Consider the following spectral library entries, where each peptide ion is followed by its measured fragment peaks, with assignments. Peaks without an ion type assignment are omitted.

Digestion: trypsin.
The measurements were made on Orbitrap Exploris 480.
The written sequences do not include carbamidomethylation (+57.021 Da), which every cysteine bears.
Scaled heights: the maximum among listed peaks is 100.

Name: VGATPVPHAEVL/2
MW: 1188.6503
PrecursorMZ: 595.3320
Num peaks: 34
110.071 4 Imm-H
132.102 6 y(1)+
145.097 4 AT-CO internal
157.097 34 b(2)+
169.133 5 PV-CO internal
173.092 10 AT internal
197.128 5 PV internal
207.124 3 PH-CO internal
212.103 8 GAT-H2O internal
228.134 28 b(3)+
230.113 11 GAT internal
231.171 5 y(2)+
235.119 21 PH internal
301.187 6 a(4)+
306.156 7 PHA internal
311.171 14 b(4)-H2O+
329.182 12 b(4)+
408.227 2 b(5)-H2O+
435.198 24 PHAE internal
502.277 10 PVPHA internal
534.267 41 PHAEV internal
568.307 7 y(5)+
631.319 27 PVPHAE internal
647.350 8 y(6)-H2O+
665.361 100 y(6)+
741.405 3 b(8)-H2O+
764.430 6 y(7)+
861.482 69 y(8)+
941.483 22 b(10)-H2O+
959.492 9 b(10)+
962.530 11 y(9)+
1040.552 2 b(11)-H2O+
1072.578 7 y(11)-H2O+
1090.588 18 y(11)+
Certainty: 0.99

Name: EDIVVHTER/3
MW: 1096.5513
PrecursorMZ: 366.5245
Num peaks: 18
110.071 28 Imm-H
112.087 3 Imm-R-NH3
171.149 12 VV-CO internal
175.119 21 y(1)+
185.165 11 IV-CO internal
199.144 3 VV internal
213.160 4 IV internal
227.067 4 b(2)-H2O+
237.135 4 VH internal
239.114 3 HT internal
361.700 2 y(6)-H2O++
405.209 22 y(3)+
524.257 21 y(4)-H2O+
542.268 100 y(4)+
549.280 28 p++
623.329 9 y(5)-H2O+
641.336 49 y(5)+
740.404 32 y(6)+
Certainty: 0.99

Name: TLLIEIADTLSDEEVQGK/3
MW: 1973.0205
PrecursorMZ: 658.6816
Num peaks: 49
129.102 6 y(1)-H2O+
147.113 4 y(1)+
187.144 54 a(2)+
199.071 3 DT-H2O internal
199.181 10 LL-CO internal
201.123 4 LS internal
203.066 5 SD internal
204.134 15 y(2)+
215.139 41 b(2)+
217.082 4 DT internal
227.176 8 LL internal
243.134 10 IE internal
245.077 3 DE internal
259.093 4 EE internal
314.183 9 y(3)-H2O+
315.166 13 y(3)-NH3+
328.223 23 b(3)+
332.109 4 SDE internal
332.193 20 y(3)+
356.218 13 LIE internal
374.119 5 DEE internal
431.261 16 y(4)+
441.307 9 b(4)+
461.151 10 SDEE internal
469.302 5 LLIE internal
542.288 5 y(5)-H2O+
552.340 10 b(5)-H2O+
560.304 14 y(5)+
570.350 22 b(5)+
665.424 6 b(6)-H2O+
671.335 5 y(6)-H2O+
683.434 13 b(6)+
689.346 23 y(6)+
736.459 3 b(7)-H2O+
754.469 5 b(7)+
804.372 30 y(7)+
869.497 7 b(8)+
873.394 5 y(8)-H2O+
874.385 7 y(8)-NH3+
891.405 100 y(8)+
952.532 7 b(9)-H2O+
970.546 9 b(9)+
1004.490 16 y(9)+
1087.529 4 y(10)-H2O+
1105.536 8 y(10)+
1202.547 6 y(11)-H2O+
1220.564 10 y(11)+
1273.590 8 y(12)-H2O+
1291.602 10 y(12)+
Certainty: 0.99